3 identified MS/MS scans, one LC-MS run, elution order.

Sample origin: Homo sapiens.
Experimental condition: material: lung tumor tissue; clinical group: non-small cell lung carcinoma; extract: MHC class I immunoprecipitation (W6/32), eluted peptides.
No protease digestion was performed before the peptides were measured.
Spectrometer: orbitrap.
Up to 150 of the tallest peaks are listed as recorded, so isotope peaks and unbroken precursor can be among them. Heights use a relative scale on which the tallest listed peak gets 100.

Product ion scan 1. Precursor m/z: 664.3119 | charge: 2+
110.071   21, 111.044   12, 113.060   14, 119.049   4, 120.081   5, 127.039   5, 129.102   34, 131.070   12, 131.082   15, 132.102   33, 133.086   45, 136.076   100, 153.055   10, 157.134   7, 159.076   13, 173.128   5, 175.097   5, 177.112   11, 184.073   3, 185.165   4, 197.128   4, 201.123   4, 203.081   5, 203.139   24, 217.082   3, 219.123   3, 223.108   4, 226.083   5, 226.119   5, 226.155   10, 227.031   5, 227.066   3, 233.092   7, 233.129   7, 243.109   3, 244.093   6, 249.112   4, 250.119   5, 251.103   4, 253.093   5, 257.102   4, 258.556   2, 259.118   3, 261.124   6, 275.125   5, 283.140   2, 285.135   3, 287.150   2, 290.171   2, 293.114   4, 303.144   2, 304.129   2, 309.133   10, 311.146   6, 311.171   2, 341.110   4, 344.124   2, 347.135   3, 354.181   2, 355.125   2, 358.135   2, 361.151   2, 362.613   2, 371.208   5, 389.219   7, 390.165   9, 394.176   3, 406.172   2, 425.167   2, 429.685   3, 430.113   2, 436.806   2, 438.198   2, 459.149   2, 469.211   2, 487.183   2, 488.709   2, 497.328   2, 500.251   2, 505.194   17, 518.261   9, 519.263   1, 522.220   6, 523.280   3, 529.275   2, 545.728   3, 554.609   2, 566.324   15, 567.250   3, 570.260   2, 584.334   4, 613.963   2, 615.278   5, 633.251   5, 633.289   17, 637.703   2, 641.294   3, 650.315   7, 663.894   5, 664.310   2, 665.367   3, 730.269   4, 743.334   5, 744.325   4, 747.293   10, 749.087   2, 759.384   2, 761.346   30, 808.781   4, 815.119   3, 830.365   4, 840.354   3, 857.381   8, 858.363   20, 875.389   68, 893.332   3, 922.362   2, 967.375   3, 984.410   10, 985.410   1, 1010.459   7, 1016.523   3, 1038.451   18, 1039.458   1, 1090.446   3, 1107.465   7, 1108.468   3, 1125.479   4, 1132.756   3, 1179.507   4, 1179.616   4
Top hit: KPYEDQNYSAL
Confidence: 0.99
Runners-up: none
Theoretical neutral mass: 1326.6092 Da | Share of listed intensity explained: 53% | Backbone bonds with an ion: 9 of 10 | Protein: Calpain-5 (CAPN5, O15484) | Measured neutral mass: 1326.609 Da
Marked peaks: 136.076 is Imm-Y | 875.389 is b7 | 132.102 is y1 | 761.346 is b6 | 203.139 is y2 | 858.363 is b7-NH3 | 1038.451 is b8 | 633.289 is b5 | 505.194 is internal-PYED | 131.082 is internal-SA-CO | 159.076 is internal-SA | 226.155 is b2 | 747.293 is internal-PYEDQN | 390.165 is internal-PYE | 518.261 is b4 | 857.381 is b7-H2O | 1107.465 is b9-H2O | 389.219 is b3 | 233.129 is internal-PY-CO | 233.092 is internal-YS-H2O | 1010.459 is a8 | 261.124 is internal-PY | 244.093 is internal-DQ | 615.278 is b5-H2O | 371.208 is b3-H2O | 743.334 is b6-H2O | 633.251 is internal-PYEDQ | 744.325 is b6-NH3 | 1125.479 is b9 | 223.108 is internal-YS-CO | 251.103 is internal-YS | 293.114 is internal-YE | 243.109 is internal-QN | 429.685 is b7-NH3²⁺ | 1108.468 is b9-H2O iso1 | 664.310 is parent²⁺ | 358.135 is internal-DQN | 406.172 is internal-QNY | 290.171 is y3 | 438.198 is b7²⁺ | 500.251 is b4-H2O | 519.263 is b4 iso1 | 1039.458 is b8 iso1

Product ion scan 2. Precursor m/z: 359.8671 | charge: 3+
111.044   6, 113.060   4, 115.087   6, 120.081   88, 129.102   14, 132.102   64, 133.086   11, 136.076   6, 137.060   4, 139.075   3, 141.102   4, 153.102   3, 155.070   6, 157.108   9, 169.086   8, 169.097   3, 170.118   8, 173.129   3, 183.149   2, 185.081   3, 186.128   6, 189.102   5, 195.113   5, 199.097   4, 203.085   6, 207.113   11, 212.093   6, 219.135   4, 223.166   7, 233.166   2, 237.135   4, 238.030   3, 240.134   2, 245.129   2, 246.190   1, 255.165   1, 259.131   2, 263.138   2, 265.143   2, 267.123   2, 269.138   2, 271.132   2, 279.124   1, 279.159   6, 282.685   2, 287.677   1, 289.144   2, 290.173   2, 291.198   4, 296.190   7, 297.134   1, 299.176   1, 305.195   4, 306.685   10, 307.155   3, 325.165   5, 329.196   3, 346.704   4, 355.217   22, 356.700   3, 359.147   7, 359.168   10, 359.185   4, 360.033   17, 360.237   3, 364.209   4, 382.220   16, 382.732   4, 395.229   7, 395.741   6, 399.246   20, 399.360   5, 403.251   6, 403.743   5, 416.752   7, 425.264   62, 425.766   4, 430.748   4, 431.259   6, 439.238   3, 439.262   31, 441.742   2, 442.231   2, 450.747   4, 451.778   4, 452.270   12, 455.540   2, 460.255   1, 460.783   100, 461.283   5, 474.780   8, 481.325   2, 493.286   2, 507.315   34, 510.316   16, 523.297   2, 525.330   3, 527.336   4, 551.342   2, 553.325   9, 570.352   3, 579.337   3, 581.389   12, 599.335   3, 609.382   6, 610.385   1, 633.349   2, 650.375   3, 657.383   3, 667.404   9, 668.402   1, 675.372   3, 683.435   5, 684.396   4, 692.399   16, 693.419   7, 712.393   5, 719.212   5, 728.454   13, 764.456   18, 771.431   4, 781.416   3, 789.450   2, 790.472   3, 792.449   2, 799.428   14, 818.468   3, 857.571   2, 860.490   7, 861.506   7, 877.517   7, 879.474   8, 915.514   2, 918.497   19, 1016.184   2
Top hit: RPQKVCSFL
Confidence: 0.99
Runners-up: none
Theoretical neutral mass: 1076.5801 Da | Share of listed intensity explained: 24% | Backbone bonds with an ion: 6 of 8 | Measured neutral mass: 1076.579 Da
Marked peaks: 120.081 is Imm-F | 132.102 is y1 | 510.316 is b4 | 382.220 is b3 | 799.428 is b7 | 581.389 is a5 | 296.190 is b5-H2O²⁺ | 609.382 is b5 | 712.393 is b6 | 305.195 is b5²⁺ | 684.396 is a6 | 364.209 is b3-H2O | 237.135 is b2-NH3 | 771.431 is a7 | 781.416 is b7-H2O | 356.700 is b6²⁺ | 493.286 is b4-NH3 | 610.385 is b5 iso1

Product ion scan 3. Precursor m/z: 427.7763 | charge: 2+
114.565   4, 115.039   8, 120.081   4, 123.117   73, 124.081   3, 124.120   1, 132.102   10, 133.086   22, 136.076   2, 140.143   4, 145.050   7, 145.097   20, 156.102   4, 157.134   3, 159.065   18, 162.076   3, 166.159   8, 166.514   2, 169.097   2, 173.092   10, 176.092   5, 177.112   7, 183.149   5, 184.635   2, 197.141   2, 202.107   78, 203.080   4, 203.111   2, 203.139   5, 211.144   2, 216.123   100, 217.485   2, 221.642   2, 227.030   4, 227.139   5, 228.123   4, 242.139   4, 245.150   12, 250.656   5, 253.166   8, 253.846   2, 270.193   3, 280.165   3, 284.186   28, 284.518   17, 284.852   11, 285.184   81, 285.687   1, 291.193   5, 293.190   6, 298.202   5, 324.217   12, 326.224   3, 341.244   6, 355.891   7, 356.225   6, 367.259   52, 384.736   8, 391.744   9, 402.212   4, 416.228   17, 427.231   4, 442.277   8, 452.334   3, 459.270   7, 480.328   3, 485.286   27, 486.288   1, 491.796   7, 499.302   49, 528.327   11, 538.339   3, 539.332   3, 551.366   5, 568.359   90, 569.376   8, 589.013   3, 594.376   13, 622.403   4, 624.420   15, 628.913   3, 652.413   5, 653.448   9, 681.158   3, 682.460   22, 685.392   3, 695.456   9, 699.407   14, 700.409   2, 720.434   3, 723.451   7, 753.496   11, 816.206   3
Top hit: TAIRPIAL
Confidence: 0.90
Runners-up: none
Theoretical neutral mass: 853.5385 Da | Share of listed intensity explained: 12% | Backbone bonds with an ion: 7 of 7 | Protein: Dihydropyrimidine dehydrogenase [NADP(+)] (DPYD, Q12882) | Measured neutral mass: 853.538 Da
Marked peaks: 682.460 is y6 | 145.097 is a2 | 624.420 is a6 | 753.496 is y7 | 132.102 is y1 | 173.092 is b2 | 695.456 is a7 | 442.277 is b4 | 569.376 is y5 | 723.451 is b7 | 203.139 is y2 | 652.413 is b6 | 539.332 is b5 | 221.642 is b4²⁺